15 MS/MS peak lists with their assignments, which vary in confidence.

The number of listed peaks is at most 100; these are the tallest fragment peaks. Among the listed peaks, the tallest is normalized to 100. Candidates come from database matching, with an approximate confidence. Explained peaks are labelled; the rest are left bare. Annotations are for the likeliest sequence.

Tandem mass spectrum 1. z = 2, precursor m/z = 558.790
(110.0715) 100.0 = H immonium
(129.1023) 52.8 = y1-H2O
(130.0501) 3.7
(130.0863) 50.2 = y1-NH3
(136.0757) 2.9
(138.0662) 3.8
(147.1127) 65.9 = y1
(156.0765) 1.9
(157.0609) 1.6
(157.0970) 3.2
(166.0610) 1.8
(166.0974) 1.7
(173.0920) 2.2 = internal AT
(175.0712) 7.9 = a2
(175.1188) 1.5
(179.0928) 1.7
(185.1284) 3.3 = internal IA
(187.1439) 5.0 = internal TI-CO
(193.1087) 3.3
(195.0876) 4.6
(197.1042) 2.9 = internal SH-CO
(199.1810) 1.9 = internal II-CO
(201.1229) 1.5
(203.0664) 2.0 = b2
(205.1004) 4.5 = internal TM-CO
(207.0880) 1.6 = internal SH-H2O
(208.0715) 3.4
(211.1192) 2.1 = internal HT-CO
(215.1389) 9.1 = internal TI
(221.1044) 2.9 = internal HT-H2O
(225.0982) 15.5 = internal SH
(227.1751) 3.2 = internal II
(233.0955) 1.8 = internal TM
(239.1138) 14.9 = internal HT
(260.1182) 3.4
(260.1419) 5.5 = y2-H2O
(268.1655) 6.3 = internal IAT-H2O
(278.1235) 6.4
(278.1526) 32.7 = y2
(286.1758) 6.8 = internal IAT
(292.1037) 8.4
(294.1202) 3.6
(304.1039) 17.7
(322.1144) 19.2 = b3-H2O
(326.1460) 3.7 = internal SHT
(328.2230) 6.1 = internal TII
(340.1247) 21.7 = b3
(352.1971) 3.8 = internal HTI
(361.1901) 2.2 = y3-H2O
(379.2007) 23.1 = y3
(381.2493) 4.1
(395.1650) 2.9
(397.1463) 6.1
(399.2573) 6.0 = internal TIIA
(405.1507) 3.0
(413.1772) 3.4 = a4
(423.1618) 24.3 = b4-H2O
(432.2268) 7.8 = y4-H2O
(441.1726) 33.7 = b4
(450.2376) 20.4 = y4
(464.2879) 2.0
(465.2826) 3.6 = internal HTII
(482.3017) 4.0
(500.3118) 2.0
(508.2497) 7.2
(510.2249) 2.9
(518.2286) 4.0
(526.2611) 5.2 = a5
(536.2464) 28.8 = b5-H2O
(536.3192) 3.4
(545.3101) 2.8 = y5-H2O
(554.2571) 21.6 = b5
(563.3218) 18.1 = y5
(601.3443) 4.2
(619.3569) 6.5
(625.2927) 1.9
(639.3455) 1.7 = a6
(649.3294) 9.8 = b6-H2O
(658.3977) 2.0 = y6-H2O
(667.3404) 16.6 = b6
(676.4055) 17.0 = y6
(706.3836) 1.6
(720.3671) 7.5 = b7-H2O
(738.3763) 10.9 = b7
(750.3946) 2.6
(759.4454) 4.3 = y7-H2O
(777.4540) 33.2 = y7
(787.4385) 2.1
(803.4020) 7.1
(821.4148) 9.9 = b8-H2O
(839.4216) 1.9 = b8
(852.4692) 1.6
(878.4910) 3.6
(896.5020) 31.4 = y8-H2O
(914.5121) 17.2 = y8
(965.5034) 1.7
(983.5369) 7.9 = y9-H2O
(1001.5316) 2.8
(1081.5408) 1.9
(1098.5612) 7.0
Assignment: DSHTIIATMK (prob. 99%)
Modified residues: none

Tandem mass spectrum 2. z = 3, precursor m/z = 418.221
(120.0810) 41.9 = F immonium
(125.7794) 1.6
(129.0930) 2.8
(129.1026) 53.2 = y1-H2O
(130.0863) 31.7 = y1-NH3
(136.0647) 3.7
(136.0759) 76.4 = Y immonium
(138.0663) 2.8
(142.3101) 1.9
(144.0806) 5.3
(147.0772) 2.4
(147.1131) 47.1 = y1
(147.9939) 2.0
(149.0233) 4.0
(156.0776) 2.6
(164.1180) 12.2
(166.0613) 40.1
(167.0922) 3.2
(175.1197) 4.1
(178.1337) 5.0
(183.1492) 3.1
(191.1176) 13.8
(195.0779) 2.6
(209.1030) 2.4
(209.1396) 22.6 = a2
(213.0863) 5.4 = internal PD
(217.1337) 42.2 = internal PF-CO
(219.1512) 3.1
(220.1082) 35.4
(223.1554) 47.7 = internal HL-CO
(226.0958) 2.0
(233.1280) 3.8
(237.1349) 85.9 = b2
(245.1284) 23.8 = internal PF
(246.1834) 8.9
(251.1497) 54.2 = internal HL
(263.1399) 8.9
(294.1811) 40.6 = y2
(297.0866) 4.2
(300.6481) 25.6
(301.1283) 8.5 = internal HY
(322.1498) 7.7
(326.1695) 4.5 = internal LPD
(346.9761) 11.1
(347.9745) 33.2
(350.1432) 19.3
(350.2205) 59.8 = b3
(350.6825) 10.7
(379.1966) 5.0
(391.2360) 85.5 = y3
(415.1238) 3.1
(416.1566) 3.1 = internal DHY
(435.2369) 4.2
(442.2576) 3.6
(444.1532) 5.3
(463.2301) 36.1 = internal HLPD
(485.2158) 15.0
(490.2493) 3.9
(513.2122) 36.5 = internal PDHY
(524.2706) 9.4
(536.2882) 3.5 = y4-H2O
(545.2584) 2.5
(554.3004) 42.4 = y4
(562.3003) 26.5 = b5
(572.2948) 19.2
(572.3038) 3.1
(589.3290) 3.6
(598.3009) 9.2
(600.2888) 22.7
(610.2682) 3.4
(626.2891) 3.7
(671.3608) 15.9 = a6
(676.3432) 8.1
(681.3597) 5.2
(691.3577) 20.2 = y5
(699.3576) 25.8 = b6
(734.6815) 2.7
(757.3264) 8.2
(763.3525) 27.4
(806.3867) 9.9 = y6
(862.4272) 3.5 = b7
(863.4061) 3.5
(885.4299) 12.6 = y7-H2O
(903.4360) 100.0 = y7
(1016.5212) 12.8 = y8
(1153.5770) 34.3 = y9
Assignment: VHLPDHYPFK (prob. 99%)
Modified residues: none

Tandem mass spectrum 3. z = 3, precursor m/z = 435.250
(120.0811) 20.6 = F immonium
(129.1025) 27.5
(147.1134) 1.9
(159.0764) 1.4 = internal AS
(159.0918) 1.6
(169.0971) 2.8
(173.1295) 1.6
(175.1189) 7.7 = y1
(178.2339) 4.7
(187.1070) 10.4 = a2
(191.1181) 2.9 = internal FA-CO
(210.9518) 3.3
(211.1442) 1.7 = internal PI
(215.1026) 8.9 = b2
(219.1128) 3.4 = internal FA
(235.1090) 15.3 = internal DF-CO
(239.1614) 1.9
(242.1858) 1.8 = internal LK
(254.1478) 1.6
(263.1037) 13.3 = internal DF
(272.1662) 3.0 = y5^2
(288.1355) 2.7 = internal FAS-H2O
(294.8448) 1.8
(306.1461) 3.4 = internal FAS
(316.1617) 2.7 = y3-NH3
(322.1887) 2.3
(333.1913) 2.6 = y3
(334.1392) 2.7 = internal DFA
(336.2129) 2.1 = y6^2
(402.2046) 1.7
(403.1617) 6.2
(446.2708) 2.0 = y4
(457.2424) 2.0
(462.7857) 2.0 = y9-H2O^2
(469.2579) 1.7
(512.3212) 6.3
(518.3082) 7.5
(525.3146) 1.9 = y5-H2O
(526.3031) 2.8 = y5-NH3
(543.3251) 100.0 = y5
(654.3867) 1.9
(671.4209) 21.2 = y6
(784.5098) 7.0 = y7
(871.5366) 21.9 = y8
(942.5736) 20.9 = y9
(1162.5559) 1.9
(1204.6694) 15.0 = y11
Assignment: VDFASLKPIASR (prob. 99%)
Modified residues: none

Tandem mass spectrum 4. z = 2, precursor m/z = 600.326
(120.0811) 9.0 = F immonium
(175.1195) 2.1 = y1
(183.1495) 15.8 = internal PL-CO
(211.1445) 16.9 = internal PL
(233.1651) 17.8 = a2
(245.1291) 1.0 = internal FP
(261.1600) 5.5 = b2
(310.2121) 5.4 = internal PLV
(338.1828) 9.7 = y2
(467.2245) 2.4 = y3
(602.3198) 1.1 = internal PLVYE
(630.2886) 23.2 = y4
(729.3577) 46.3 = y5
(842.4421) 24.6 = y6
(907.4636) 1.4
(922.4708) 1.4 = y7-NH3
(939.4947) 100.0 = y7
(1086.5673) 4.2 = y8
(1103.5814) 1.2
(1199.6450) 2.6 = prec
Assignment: IFPLVYEYR (prob. 99%)
Modified residues: none

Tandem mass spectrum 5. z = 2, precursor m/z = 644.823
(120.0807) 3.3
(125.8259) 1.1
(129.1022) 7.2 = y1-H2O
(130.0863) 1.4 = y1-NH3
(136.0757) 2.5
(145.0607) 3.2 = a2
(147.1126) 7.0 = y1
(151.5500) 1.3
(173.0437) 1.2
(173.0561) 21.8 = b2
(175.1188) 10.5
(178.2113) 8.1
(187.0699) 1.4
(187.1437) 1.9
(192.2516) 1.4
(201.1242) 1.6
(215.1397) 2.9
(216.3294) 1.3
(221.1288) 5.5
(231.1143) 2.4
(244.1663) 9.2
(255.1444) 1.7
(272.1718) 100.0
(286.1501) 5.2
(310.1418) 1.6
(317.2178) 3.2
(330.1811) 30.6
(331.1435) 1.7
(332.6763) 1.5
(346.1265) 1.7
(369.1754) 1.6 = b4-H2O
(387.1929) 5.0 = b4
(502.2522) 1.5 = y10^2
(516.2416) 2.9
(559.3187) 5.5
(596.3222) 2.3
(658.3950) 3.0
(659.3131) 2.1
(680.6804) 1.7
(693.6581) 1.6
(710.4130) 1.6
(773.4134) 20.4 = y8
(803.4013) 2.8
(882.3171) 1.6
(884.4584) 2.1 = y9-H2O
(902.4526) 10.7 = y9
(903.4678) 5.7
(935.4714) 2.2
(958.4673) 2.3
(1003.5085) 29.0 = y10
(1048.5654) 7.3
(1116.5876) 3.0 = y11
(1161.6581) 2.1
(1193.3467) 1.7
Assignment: DGITENGAIVDGK (prob. 90%)
Modified residues: none

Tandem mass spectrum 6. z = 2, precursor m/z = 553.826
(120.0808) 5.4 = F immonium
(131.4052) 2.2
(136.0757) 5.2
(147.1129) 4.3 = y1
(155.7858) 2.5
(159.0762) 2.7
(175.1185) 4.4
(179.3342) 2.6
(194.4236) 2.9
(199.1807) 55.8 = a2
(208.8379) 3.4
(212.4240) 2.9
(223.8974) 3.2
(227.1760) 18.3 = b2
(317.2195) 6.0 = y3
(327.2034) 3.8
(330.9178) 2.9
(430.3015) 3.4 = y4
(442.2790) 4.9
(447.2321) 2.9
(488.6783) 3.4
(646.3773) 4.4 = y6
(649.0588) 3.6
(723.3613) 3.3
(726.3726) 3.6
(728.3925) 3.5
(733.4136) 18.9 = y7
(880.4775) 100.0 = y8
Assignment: IIFSSEIGLK (prob. 99%)
Modified residues: none

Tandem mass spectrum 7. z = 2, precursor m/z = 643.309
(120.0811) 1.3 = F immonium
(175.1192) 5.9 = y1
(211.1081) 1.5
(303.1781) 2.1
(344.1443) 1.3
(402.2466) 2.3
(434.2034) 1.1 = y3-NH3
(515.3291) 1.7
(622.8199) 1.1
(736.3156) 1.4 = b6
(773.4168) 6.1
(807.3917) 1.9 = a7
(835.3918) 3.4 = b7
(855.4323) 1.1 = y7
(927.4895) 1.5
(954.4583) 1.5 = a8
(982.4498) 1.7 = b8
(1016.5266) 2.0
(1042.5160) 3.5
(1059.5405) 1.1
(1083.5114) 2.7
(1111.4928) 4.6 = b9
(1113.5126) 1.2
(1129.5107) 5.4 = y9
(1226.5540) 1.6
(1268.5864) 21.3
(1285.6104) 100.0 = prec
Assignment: RNC(+57.02)FASVFER (prob. 90%)
Modified residues: carbamidomethylation on C3

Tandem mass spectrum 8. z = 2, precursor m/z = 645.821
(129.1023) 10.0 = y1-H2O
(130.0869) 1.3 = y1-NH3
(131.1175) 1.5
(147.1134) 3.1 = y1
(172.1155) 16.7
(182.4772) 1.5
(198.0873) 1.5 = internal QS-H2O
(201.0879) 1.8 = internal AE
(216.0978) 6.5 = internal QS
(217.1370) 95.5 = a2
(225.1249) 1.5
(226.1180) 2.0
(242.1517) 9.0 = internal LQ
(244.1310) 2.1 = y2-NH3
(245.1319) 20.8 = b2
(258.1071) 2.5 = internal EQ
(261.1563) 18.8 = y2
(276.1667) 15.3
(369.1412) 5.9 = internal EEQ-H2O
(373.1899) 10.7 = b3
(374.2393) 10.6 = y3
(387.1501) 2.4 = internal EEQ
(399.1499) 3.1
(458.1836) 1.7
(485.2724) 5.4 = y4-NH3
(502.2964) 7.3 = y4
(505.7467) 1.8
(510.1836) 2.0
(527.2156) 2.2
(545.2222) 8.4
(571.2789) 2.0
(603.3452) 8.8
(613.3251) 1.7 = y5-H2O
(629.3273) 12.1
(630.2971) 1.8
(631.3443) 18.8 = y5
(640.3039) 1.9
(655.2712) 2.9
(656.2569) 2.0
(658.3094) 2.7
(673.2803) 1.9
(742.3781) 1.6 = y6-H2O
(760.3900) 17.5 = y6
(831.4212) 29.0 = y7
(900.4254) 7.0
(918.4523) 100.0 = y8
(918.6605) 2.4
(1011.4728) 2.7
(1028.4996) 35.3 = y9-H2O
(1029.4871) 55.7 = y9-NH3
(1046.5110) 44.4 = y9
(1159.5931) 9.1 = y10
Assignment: MLQSAEEQLNK (prob. 99%)
Modified residues: none

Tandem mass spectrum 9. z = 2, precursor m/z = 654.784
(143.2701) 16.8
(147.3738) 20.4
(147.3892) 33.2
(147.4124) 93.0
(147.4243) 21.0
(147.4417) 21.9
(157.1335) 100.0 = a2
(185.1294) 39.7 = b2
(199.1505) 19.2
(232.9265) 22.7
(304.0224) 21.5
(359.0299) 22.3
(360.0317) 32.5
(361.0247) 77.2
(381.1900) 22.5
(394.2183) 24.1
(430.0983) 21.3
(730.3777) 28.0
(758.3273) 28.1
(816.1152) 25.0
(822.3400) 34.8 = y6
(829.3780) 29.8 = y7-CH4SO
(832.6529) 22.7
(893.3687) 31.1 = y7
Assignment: ALAC(+57.02)ASYDYM(+15.99)K (prob. 90%)
Modified residues: carbamidomethylation on C4 and oxidation on M10

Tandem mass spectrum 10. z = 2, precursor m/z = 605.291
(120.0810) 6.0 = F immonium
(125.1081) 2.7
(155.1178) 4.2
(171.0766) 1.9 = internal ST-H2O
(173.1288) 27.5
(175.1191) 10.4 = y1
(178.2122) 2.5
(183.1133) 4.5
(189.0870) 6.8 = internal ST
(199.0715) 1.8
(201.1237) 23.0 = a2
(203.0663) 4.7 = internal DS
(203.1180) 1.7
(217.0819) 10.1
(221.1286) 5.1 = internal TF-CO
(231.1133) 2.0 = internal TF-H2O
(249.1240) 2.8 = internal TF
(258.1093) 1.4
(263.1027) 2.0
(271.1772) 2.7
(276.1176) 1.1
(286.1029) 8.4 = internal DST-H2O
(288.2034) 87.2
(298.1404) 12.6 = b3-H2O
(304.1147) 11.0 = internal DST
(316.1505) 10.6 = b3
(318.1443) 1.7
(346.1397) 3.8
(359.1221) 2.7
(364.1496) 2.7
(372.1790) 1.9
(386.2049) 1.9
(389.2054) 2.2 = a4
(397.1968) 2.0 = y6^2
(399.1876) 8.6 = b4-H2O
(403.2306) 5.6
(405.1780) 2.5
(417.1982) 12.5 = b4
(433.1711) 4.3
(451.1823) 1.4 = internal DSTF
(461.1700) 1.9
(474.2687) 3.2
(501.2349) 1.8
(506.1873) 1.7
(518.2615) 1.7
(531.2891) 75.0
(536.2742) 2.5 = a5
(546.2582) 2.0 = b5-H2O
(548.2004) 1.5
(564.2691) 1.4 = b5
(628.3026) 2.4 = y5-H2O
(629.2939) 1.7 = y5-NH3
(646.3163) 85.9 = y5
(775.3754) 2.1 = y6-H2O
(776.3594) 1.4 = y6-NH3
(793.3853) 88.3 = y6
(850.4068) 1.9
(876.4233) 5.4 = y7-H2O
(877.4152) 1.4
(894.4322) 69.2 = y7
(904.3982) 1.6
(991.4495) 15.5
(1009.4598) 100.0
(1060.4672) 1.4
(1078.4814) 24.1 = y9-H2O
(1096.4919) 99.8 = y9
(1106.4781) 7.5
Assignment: IDSTFEIDNR (prob. 65%); ISDFTEIDNR (prob. 10%); anything else (prob. 25%)

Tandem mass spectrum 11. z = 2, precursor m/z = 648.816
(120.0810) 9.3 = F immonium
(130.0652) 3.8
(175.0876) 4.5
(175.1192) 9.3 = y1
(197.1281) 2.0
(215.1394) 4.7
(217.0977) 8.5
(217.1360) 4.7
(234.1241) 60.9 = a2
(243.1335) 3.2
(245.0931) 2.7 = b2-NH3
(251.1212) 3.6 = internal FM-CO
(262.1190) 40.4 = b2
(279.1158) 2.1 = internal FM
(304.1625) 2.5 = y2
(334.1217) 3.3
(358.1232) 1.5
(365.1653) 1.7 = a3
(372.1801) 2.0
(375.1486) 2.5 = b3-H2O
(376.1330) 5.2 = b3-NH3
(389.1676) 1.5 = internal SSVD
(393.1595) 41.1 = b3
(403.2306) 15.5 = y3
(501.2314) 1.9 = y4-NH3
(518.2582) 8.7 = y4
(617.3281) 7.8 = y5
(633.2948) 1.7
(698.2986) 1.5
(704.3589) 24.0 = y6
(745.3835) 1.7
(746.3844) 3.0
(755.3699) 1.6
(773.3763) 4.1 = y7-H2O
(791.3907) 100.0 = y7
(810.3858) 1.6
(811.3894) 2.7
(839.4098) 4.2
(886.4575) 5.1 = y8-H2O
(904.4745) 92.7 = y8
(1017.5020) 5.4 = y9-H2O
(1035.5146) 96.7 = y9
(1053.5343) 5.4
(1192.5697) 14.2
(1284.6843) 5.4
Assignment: NFMLSSVDVER (prob. 99%)
Modified residues: none

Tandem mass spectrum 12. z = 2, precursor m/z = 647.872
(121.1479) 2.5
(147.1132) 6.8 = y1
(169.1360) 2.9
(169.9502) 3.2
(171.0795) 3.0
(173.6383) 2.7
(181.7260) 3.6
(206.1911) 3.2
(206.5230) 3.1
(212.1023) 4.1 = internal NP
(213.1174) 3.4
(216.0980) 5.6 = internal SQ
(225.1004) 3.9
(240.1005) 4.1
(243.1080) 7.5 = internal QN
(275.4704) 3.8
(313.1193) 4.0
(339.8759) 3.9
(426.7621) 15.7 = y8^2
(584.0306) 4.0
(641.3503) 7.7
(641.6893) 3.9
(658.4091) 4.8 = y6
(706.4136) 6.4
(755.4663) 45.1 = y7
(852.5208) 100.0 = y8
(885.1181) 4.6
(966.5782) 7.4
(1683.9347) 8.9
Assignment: LSQNPPPTSIIK (prob. 90%)
Modified residues: none

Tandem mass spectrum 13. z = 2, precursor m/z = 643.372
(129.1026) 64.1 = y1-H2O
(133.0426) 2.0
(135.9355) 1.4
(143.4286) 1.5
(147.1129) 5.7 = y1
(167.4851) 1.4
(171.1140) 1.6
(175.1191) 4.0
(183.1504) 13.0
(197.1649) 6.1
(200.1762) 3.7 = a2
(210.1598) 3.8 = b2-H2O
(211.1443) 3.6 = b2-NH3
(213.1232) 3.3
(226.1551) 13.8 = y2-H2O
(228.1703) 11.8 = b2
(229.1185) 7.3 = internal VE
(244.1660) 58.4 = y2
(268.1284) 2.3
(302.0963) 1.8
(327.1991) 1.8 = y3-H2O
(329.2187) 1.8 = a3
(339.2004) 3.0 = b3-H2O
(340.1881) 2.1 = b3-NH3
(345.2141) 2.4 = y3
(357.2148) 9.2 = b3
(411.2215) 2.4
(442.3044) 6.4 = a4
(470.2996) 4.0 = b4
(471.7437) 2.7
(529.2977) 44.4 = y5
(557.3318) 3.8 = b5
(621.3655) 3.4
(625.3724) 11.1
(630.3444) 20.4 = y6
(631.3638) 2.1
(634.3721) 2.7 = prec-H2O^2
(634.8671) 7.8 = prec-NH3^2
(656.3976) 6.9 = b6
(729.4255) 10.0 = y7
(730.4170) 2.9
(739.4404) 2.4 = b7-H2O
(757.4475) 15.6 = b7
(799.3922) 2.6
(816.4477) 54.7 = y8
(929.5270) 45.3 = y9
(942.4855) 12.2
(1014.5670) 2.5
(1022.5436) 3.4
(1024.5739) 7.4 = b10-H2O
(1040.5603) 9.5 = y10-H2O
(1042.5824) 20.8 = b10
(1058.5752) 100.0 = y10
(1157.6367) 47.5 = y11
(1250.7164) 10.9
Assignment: KVELSVTPSTPK (prob. 99%)
Modified residues: none

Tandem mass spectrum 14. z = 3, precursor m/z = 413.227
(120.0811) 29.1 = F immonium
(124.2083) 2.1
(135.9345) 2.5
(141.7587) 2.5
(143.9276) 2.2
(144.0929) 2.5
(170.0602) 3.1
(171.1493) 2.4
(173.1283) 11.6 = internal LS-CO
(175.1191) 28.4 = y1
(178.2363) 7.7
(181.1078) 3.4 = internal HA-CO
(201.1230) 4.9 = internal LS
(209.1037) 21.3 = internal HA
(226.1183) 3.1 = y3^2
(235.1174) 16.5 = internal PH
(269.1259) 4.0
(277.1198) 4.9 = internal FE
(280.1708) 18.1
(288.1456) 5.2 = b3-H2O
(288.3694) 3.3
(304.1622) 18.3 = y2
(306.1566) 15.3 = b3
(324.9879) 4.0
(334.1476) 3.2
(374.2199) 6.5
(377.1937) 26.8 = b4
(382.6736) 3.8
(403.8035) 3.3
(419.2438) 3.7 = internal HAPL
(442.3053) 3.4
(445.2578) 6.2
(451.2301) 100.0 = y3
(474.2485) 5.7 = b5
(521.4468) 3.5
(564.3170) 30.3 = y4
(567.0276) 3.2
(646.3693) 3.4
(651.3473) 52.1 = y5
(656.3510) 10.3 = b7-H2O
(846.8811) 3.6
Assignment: APHAPLSLFER (prob. 99%)
Modified residues: none

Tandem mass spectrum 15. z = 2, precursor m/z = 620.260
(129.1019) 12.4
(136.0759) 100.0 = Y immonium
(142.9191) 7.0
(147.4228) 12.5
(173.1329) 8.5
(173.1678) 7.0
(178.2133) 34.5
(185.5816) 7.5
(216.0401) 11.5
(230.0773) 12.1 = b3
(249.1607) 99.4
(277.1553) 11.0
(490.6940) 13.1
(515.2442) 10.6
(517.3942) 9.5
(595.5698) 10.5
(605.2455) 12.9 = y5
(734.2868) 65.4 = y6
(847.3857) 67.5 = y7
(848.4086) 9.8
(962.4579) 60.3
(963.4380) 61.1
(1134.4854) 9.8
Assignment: DGGYLEEDEGR (prob. 90%)
Modified residues: none

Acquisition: Species in the dataset: Spodoptera frugiperda and Trichoplusia ni. The enzyme used for digestion was trypsin. Processing: isotope clusters collapsed and converted to charge 1; other peaks left as measured.